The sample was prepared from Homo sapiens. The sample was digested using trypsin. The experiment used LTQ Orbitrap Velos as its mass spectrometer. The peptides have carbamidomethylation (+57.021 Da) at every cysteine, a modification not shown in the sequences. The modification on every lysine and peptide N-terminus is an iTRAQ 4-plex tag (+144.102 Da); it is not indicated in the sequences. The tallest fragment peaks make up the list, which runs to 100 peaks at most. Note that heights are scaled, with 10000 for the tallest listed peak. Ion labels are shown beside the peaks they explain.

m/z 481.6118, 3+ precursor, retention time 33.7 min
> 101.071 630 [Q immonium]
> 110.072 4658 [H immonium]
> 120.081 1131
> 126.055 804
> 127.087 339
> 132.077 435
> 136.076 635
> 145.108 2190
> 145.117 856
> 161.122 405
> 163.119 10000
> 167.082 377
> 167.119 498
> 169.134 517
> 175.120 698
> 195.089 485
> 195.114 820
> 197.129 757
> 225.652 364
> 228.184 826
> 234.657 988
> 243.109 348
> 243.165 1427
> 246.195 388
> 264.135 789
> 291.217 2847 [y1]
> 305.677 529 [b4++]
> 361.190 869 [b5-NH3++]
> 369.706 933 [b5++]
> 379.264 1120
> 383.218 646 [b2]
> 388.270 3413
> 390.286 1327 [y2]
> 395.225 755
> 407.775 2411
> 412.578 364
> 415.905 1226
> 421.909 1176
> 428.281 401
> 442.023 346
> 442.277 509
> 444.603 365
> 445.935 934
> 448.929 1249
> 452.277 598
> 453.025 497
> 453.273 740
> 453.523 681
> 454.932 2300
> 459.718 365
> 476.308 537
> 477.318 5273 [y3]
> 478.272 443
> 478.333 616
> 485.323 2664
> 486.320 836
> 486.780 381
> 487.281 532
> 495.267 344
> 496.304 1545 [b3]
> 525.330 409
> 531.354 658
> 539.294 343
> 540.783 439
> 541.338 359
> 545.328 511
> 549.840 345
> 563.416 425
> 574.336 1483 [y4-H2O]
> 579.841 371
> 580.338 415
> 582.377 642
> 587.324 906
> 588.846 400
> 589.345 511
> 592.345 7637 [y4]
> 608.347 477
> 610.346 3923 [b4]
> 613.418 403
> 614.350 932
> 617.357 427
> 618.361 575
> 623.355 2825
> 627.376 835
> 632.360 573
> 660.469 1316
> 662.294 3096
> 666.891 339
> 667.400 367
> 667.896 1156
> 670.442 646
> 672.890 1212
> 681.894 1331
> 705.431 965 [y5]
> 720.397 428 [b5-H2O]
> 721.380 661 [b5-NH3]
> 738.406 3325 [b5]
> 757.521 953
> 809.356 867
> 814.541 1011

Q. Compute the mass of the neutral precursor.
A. 1441.814 Da, found by subtracting 1.00728 from the m/z and multiplying the difference by 3.

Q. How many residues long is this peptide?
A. Its length is 10 residues.

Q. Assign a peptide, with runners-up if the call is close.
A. {"HTLNQIDSVK": "confident"}

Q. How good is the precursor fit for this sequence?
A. Calculation gives m/z 481.6117, hence an error of +0.2 ppm.

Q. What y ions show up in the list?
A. y1, y2, y3, y4 and y5.

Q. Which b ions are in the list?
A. b2, b3, b4 and b5.